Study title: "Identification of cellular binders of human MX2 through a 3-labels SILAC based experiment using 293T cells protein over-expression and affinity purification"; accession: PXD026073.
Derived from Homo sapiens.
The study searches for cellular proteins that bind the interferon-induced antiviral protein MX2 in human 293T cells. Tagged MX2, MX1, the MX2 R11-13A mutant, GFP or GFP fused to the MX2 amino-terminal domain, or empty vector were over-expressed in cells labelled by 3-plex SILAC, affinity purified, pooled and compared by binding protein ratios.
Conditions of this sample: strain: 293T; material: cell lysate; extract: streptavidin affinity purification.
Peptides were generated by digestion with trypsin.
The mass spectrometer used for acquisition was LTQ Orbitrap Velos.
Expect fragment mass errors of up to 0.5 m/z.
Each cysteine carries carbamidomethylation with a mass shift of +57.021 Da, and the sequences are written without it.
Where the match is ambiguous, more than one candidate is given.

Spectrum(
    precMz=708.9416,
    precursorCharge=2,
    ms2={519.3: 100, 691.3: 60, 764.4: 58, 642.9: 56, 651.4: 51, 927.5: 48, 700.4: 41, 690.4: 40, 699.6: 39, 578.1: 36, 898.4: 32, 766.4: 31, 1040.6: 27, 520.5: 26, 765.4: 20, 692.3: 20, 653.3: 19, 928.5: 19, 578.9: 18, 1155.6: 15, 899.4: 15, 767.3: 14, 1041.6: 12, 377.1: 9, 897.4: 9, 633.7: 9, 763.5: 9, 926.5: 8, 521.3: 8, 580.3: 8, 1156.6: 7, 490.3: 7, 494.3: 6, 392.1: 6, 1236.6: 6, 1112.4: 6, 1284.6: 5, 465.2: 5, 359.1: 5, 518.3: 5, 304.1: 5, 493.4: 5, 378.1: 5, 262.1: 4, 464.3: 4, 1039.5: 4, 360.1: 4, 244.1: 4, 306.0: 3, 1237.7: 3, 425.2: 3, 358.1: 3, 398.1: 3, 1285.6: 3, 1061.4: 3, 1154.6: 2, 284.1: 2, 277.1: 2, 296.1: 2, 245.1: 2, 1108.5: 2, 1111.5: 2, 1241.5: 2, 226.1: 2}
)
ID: K[Label:2H(4)]EDLYLK[Label:2H(4)]PIQR[Label:13C(6)]
Posterior probability: 0.99
Molecular formula: C58[13C]6H99[2H]8N17O18
Calculated monoisotopic mass: 1415.8683 Da
Explained intensity: 69%
Bond coverage: 9 of 10
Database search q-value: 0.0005
Protein match: Elongation factor 2 (EEF2, P13639)
Observed mass: 1415.869 Da
Residues the ladder does not order: P8-I9
Assigned peaks: 244.1 [b2-18], 262.1 [b2], 359.1 [b3-18], 377.1 [b3], 464.3 [y7^2], 490.3 [b4], 519.3 [y4], 520.5 [y4 13C], 578.1 [y9^2], 642.9 [y10^2], 651.4 [y5], 653.3 [b5], 699.6 [prec-18^2], 764.4 [y6], 765.4 [y6 13C], 766.4 [b6], 767.3 [b6 13C], 898.4 [b7], 899.4 [b7 13C], 927.5 [y7], 928.5 [y7 13C], 1040.6 [y8], 1041.6 [y8 13C], 1108.5 [b9], 1155.6 [y9], 1156.6 [y9 13C], 1236.6 [b10], 1237.7 [b10 13C], 1284.6 [y10], 1285.6 [y10 13C]